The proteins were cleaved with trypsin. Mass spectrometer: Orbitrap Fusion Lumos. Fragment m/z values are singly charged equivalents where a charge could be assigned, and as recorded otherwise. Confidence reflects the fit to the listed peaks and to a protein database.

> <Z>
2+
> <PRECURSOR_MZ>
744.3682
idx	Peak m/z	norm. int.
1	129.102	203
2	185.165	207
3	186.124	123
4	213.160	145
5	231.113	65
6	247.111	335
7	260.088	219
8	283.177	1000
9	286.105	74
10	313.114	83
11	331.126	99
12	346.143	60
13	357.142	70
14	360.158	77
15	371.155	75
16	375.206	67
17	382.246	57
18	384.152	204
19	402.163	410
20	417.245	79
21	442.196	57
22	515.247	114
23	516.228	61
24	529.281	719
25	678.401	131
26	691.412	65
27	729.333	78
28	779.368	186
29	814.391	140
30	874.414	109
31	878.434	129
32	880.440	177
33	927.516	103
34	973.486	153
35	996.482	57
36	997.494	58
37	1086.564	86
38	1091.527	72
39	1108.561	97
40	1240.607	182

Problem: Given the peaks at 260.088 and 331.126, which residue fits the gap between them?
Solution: Difference 71.038, in line with alanine (A) (residue mass 71.037).

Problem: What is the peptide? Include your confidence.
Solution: SGDAAIVDMVPGKPM
Match confidence: 99%

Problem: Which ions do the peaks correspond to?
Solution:
- 185.17: internal IV-CO
- 186.12: internal GK
- 213.16: internal IV
- 247.11: y2
- 260.09: b3
- 283.18: internal PGK
- 313.11: b4-H2O
- 331.13: b4
- 346.14: internal VDM
- 375.21: y3
- 382.25: internal VPGK
- 384.15: b5-H2O
- 402.16: b5
- 515.25: b6
- 529.28: y5
- 874.41: y8
- 973.49: y9
- 1086.56: y10

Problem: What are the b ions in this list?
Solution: b3, b4, b5 and b6.

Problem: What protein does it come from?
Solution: Elongation factor 1-alpha 1 (Eef1a1, P10126), residues 396 to 410.

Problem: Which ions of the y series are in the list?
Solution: y2, y3, y5, y8, y9 and y10.